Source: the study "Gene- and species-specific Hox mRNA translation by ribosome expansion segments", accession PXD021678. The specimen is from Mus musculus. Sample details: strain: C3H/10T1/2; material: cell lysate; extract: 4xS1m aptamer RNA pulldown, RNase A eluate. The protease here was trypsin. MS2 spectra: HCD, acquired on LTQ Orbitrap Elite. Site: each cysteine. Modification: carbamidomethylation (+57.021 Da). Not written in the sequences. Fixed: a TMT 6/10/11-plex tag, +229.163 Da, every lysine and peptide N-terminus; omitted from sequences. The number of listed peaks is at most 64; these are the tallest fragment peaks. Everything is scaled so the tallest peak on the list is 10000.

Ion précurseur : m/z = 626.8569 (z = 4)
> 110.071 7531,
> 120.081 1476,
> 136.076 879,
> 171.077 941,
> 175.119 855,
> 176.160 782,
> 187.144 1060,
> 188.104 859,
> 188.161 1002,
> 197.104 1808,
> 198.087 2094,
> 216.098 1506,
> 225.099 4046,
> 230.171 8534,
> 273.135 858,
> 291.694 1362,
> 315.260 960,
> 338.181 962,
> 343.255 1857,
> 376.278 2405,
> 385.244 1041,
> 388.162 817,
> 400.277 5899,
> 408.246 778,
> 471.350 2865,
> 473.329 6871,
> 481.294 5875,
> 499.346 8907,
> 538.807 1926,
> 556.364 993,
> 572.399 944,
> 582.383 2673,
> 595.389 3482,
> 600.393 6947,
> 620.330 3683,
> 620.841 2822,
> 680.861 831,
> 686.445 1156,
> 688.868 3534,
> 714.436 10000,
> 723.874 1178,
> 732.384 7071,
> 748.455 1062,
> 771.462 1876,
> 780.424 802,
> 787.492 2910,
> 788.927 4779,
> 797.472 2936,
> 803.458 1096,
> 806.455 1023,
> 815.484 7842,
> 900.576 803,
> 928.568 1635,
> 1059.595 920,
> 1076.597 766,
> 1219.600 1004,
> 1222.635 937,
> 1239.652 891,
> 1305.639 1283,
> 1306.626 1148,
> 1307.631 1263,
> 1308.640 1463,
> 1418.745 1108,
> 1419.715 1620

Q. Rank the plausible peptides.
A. {"LGVTNTIISHYDGRQFPK": "high"}

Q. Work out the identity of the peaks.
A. y1 (376.278) | y2 (473.329) | y4 (748.455) | y6²⁺ (481.294) | y7 (1076.597) | y7²⁺ (538.807) | y9²⁺ (688.868) | y10²⁺ (732.384) | y11²⁺ (788.927) | b1 (343.255) | b2 (400.277) | b3 (499.346) | b4 (600.393) | b5 (714.436) | b6 (815.484) | b7 (928.568) | y8-NH3 (1222.635) | y10-NH3²⁺ (723.874) | b4-H2O (582.383) | b6-H2O (797.472) | a1 (315.260) | a3 (471.350) | a4 (572.399) | a5 (686.445) | a6 (787.492) | a7 (900.576) | TN-CO internal (188.104) | SH-CO internal (197.104) | TN-H2O internal (198.087) | TN internal (216.098) | SH internal (225.099) | ISH internal (338.181) | SHY internal (388.162) | imm. H (110.071) | imm. F (120.081) | imm. Y (136.076) | tag ion (230.171)

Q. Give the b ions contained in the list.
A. b1, b2, b3, b4, b5, b6 and b7.

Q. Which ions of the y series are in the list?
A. y1, y2, y4, y6, y7, y9, y10 and y11.

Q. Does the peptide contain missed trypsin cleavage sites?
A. 1, after R14.